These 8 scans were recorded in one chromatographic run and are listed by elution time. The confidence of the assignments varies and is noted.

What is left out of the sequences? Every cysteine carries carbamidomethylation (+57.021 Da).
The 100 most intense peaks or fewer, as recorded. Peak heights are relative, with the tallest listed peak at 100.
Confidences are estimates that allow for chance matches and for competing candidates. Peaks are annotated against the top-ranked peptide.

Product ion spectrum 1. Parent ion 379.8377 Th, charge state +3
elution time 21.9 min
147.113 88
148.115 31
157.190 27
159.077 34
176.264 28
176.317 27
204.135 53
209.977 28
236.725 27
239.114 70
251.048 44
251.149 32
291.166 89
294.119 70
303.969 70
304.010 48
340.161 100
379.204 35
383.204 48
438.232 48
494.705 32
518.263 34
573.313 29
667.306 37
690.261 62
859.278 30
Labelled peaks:
- 147.113: y1 +K
- 204.135: y2 +G
- 291.166: y3 +S
- 438.232: y4 +F
- 667.306: y7 +GGD
- 239.114: b2 +TH
- 340.161: b3 +T
First choice: THTMGGDFSGK
ID confidence: 99%
Chemical formula: C47H72N14O17S
Error: -0.7 ppm
Share of listed intensity explained: 40%
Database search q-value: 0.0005
Source protein: Kinesin-like protein KIF2A (KIF2A, Q2NL05)

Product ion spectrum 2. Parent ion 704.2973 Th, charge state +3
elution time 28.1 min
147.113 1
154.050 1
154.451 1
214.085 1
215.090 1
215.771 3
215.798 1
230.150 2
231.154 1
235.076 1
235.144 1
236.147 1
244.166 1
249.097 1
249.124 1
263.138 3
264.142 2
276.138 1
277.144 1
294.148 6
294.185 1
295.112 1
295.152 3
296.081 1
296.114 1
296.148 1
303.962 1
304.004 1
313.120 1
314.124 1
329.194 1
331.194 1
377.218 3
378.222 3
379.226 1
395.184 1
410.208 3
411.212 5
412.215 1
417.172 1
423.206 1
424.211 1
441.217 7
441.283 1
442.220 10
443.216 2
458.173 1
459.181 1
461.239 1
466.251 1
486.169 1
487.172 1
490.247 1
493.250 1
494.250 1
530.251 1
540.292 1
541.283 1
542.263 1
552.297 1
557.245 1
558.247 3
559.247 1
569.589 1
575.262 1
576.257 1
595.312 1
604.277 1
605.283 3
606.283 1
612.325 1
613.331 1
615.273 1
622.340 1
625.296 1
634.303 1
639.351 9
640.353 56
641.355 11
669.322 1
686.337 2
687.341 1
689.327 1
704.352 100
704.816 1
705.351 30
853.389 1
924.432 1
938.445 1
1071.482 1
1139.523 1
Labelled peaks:
- 147.113: y1 +K
- 244.166: y2 +P
- 331.194: y3 +S
- 595.312: y5 +TY
- 853.389: y7 +EE
- 924.432: y8 +A
- 1071.482: y9 +M[+15.9949]
- 249.097: b2-H2O
First choice: EHEEPTTSEM[+15.9949]AEETYSPK
ID confidence: 60%
Not ruled out: anything else - 40%

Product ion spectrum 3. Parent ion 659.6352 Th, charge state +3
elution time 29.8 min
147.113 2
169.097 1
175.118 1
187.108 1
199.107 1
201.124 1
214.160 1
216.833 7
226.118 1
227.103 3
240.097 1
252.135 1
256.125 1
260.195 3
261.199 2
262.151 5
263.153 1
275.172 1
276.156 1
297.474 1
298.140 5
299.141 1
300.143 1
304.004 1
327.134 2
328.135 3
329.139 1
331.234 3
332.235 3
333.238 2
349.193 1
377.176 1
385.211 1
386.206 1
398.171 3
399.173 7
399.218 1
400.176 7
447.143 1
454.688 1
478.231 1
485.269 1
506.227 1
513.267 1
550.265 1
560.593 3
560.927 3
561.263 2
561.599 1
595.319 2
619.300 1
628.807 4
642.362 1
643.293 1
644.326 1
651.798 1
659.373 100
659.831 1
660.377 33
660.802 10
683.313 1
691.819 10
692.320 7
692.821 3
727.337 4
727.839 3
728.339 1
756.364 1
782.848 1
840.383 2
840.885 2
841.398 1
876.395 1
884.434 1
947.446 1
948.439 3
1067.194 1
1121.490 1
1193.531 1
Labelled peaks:
- 175.118: y1 +R
- 262.151: y2 +S
- 377.176: y3 +D
- 619.300: y5 +EL
- 756.364: y6 +H
- 550.265: y9++ +SQQ
- 643.293: y11++ +GE
- 691.819: y12++ +P
- 727.337: y13++ +A
- 840.383: y15++ +PE
- 560.593: y15+++
- 227.103: b2 +EP
- 298.140: b3 +A
- 683.313: y12-NH3++
- 782.848: y14-H2O++
- 506.227: b5-H2O
- 199.107: a2
- 226.118: internal APG
- 263.153: y2 13C
- 299.141: b3 13C
- 560.927: y15+++ 13C
- 561.263: y15+++ 13C2
- 561.599: y15+++ 13C3
- 692.320: y12++ 13C
- 692.821: y12++ 13C2
- 727.839: y13++ 13C
- 728.339: y13++ 13C2
- 840.885: y15++ 13C
First choice: EPAPEAPGESQQHELDSR
ID confidence: 99%
Chemical formula: C81H125N25O33
Error: -1.7 ppm
Share of listed intensity explained: 22%
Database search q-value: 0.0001
Source protein: Signal transducer and activator of transcription (STAT2, E1B8Z4)

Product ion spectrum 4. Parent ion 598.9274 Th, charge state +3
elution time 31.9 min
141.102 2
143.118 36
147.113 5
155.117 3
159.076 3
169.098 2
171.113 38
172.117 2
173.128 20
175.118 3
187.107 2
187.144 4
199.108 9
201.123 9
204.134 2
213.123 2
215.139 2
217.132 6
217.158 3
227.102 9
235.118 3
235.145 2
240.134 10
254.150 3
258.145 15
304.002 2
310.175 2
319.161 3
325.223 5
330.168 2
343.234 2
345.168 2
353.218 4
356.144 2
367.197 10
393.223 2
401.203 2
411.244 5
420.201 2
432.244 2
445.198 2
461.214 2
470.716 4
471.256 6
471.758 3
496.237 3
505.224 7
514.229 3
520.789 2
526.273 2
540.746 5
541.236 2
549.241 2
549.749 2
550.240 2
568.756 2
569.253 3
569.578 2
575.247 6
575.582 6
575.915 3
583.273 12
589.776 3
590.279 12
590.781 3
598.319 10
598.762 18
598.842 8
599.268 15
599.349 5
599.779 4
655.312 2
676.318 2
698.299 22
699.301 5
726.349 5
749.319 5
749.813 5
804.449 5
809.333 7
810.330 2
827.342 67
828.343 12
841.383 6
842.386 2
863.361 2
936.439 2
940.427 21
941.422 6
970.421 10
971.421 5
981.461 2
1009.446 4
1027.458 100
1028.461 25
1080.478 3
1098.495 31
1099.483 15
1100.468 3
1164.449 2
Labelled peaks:
- 147.113: y1 +K
- 204.134: y2 +G
- 319.161: y3 +D
- 432.244: y4 +L
- 676.318: y6 +DE
- 1164.449: y10
- 749.319: y13++ +PHV
- 575.247: y15+++ +PE
- 169.098: b2 +AP
- 445.198: b8++
- 187.107: y2-NH3
- 141.102: a2
- 575.582: y15+++ 13C
- 575.915: y15+++ 13C2
First choice: APEPHVEEDDDELDGK
ID confidence: 90%
Chemical formula: C74H111N19O33
Error: +0.7 ppm
Share of listed intensity explained: 6%
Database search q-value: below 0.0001
Probable co-eluting peptide: VASLEDSEGYK, charge 2, m/z 599.29; its peaks: b2 171.113, b3 258.145, y2 310.175, y3 367.197, y4 496.237, y5 583.273, y6 698.299, y7 827.342, y8 940.427, y9 1027.458, y10 1098.495

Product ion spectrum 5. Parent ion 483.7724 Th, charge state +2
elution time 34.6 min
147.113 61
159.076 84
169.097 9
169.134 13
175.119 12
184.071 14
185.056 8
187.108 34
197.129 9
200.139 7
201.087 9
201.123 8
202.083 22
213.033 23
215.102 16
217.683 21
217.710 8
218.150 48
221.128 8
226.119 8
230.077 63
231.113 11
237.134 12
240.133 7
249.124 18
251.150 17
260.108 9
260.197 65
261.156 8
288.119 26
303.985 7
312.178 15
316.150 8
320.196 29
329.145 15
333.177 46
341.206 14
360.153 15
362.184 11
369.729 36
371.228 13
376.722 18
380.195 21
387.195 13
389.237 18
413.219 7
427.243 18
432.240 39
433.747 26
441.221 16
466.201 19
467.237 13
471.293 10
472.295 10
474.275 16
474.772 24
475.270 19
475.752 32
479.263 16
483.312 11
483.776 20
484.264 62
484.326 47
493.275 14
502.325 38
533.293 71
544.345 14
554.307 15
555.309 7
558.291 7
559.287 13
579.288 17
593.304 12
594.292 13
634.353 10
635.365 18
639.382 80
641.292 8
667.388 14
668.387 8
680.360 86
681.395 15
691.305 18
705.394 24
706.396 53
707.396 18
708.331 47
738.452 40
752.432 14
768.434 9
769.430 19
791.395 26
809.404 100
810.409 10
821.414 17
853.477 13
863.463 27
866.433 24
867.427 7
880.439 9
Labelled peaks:
- 147.113: y1 +K
- 261.156: y2 +N
- 544.345: y5 +GIL
- 341.206: y6++ +H
- 752.432: y7 +A
- 376.722: y7++
- 215.102: b2 +DV
- 593.304: b6
- 706.396: b7 +L
- 187.108: a2
- 474.772: prec-H2O++
- 475.270: prec-H2O++ 13C
- 707.396: b7 13C
First choice: DVAHGILNK
ID confidence: 90%
Chemical formula: C42H71N13O13
Error: +0.8 ppm
Share of listed intensity explained: 13%
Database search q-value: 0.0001
Source protein: Pituitary adenylate cyclase-activating polypeptide (ADCYAP1, Q29W19)

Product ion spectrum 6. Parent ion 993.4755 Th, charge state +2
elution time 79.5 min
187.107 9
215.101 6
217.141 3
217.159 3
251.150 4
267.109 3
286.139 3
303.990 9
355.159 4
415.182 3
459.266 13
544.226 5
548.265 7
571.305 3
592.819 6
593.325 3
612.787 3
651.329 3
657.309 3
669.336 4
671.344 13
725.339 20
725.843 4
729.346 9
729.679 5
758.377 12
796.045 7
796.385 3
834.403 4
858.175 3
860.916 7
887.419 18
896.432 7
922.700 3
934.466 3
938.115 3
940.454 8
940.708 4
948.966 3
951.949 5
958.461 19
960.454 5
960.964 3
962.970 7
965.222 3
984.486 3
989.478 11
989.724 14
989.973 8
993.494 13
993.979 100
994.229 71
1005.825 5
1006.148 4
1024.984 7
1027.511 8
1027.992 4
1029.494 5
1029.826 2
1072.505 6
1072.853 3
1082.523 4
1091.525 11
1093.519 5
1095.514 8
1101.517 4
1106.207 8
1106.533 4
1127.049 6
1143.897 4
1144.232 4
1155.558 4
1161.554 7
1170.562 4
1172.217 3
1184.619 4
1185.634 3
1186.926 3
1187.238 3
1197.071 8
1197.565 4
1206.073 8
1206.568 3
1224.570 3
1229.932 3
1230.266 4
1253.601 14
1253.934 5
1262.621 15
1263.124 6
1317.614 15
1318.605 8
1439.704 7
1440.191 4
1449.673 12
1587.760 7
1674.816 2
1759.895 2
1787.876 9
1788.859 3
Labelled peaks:
- 671.344: y5
- 834.403: y6 +Y
- 1317.614: y11
- 251.150: b2 +IH
- 669.336: b6
- 651.329: b6-H2O
- 984.486: prec-H2O++
First choice: IHGM[+15.9949]TIPVDGDYFTFTR
ID confidence: 90%
Chemical formula: C90H132N22O27S
Error: +0.6 ppm
Share of listed intensity explained: 6%
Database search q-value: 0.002
Source protein: Aldehyde dehydrogenase 1 family member A2 (ALDH1A2, G3X6U1)

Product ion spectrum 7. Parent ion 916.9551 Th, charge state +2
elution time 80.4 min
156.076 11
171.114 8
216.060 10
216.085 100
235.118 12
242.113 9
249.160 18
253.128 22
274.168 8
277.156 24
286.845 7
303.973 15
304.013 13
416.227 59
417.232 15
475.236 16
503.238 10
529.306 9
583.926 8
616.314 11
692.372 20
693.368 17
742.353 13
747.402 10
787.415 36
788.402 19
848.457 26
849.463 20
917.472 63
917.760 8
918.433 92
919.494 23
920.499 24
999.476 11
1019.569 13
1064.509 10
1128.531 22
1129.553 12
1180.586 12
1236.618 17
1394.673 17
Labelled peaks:
- 416.227: y4
- 529.306: y5 +L
- 692.372: y6 +Y
- 848.457: y8 +GV
- 919.494: y9 +A
- 277.156: b2 +YL
- 249.160: a2
- 242.113: internal PGS
- 417.232: y4 13C
- 849.463: y8 13C
- 920.499: y9 13C
First choice: YLYGTGCVAGVYLPGSR
ID confidence: 90%
Chemical formula: C83H125N21O24S
Error: +1.6 ppm
Share of listed intensity explained: 28%
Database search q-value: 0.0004
Source protein: Plectin (PLEC, A0A3Q1MRS3)

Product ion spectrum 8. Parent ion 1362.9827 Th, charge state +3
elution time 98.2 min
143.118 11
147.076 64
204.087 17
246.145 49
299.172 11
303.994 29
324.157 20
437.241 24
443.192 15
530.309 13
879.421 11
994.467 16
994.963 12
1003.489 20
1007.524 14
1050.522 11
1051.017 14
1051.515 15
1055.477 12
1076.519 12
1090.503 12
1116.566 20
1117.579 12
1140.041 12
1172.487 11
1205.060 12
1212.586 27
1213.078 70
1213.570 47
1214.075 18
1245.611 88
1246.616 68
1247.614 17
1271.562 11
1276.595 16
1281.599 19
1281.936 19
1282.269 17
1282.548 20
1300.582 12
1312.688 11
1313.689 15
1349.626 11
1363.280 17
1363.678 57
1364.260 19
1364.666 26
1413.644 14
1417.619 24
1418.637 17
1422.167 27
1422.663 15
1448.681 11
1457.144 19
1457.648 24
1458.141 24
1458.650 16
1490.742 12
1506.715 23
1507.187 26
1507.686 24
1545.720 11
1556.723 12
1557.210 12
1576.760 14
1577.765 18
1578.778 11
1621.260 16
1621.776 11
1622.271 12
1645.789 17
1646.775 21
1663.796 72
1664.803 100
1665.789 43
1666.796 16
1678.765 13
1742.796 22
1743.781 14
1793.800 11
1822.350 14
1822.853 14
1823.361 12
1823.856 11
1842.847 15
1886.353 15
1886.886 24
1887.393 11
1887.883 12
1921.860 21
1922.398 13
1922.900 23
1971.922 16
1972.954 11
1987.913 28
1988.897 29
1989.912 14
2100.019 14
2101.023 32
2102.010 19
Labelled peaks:
- 147.076: y1 +Q
- 246.145: y2 +V
- 1417.619: y14
- 1545.720: y15 +K
- 1987.913: y19
- 994.467: y19++
- 2101.023: y20 +L
- 1212.586: y23++ +PPE
- 1003.489: b9
- 1116.566: b10 +I
- 1245.611: b11 +E
- 1576.760: b14 +PFS
- 1663.796: b15 +S
- 2100.019: b19
- 1050.522: b19++
- 1577.765: b29++
- 1664.803: b31++ +SS
- 299.172: y3-H2O
- 879.421: y17-H2O++
- 1645.789: b15-H2O
- 1646.775: b15-NH3
- 324.157: internal PPE
- 437.241: internal PPEL
- 443.192: internal ANEQ
- 994.963: y19++ 13C
- 1051.017: b19++ 13C
- 1051.515: b19++ 13C2
- 1117.579: b10 13C
- 1213.078: y23++ 13C
- 1213.570: y23++ 13C2
- 1214.075: y23++ 13C3
- 1246.616: b11 13C
- 1247.614: b11 13C2
- 2102.010: y20 13C
First choice: ADEAFEALRIEPFSSPPELPDVMKPQDSGSSANEQAVQ
ID confidence: 90%
Chemical formula: C176H272N46O64S
Error: +2.4 ppm
Share of listed intensity explained: 48%
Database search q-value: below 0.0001

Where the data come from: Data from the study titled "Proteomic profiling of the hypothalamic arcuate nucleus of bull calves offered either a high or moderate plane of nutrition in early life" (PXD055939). Biological source: Bos taurus. Sample conditions: material: hypothalamic arcuate nucleus. Protease used: trypsin. Tandem mass spectra were obtained on Q Exactive HF by means of HCD fragmentation.